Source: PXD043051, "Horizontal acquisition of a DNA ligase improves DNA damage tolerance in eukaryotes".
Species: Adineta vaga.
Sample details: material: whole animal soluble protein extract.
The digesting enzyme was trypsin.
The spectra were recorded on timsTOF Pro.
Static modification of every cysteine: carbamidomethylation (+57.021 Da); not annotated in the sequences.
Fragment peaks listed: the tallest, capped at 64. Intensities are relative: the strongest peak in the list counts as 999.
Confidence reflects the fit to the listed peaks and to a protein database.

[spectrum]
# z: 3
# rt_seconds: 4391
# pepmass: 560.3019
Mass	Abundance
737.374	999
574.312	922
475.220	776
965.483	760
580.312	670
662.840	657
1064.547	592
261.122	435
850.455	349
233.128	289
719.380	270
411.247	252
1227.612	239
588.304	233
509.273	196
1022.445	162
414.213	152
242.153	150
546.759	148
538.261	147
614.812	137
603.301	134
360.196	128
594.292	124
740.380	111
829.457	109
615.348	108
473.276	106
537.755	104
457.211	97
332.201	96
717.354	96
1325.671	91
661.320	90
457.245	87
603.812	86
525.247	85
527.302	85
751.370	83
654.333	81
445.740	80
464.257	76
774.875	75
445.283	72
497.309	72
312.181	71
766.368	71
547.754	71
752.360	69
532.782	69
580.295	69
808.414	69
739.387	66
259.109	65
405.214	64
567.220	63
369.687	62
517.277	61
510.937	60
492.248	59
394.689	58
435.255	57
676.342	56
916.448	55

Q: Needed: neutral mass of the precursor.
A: By the relation M = (m/z − 1.00728) × 3, M is 1677.884 Da.

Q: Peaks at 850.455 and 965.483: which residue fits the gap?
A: A residue mass of 115.027, that of aspartate (D), matches the observed gap of 115.028.

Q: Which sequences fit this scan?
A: LQLPYVDLYYVHR, probability 99%

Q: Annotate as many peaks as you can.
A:
* 233.13 = int(PY-CO)
* 242.15 = b2
* 261.12 = int(PY)
* 312.18 = y2
* 411.25 = y3
* 435.26 = b4-NH3
* 473.28 = int(LPYV)
* 475.22 = int(PYVD)
* 532.78 = y8^2+
* 574.31 = y4
* 588.30 = int(PYVDL)
* 615.35 = b5
* 654.33 = y10-NH3^2+
* 662.84 = y10^2+
* 719.38 = y11^2+
* 737.37 = y5
* 751.37 = int(PYVDLY)
* 829.46 = b7
* 850.46 = y6
* 965.48 = y7
* 1064.55 = y8
* 1227.61 = y9

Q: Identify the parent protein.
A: NADP-dependent oxidoreductase domain-containing protein (EDS130_LOCUS34800, A0A815LEW1, Adineta ricciae), residues 118 to 130 (shared; other genes: 6).

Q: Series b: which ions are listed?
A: b2, b5 and b7.

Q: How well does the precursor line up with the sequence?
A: The mass error is -2.4 ppm, as the calculated m/z is 560.3032.